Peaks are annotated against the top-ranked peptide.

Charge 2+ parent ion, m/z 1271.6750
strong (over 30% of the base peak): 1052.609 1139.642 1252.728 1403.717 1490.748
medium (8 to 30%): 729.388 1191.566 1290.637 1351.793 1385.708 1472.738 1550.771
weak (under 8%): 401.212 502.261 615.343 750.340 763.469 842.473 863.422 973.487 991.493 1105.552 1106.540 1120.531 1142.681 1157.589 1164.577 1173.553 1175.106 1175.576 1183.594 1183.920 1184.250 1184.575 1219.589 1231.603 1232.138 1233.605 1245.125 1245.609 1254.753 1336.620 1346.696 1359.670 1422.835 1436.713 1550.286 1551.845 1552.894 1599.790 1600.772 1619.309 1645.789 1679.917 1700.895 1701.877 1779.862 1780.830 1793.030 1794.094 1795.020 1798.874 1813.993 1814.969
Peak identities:
401.21  y3
502.26  y4
615.34  y5
729.39  y6
842.47  y7
1052.61  y9
1139.64  y10
1252.73  y11
1351.79  y12
1422.84  y13
1551.85  y14
1679.92  y15
1793.03  y16
750.34  b6
863.42  b7
991.49  b8
1120.53  b9
1191.57  b10
1290.64  b11
1403.72  b12
1490.75  b13
1700.90  b15
1813.99  b16
973.49  b8-18
1173.55  b10-18
1385.71  b12-18
1472.74  b13-18
ID: ALDTYWLQEAVLSPLLNITPER, confident, 99%
Modified residues: none
Formula: C117H184N28O35
Precursor error: -4.9 ppm
Measured neutral mass: 2541.335 Da

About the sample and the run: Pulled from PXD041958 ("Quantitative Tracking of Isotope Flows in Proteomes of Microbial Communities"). The study develops a proteomic stable isotope probing method that identifies and quantifies 15N incorporation into thousands of proteins from microbial community samples. It was validated with acid mine drainage biofilm standards of known 15N enrichment and then used to follow 15N flow from established into regrowing biofilms over time. These runs are repeat injections of one dynamic SIP sample at the first time point. Sample conditions: organism: acid mine drainage microbial community; material: biofilm; time: time point 0; setting: laboratory bioreactor, 40 °C, aerobic. Enzymatic digestion was performed using trypsin. For these measurements the instrument was LTQ Orbitrap Velos and fragmentation was done by CID.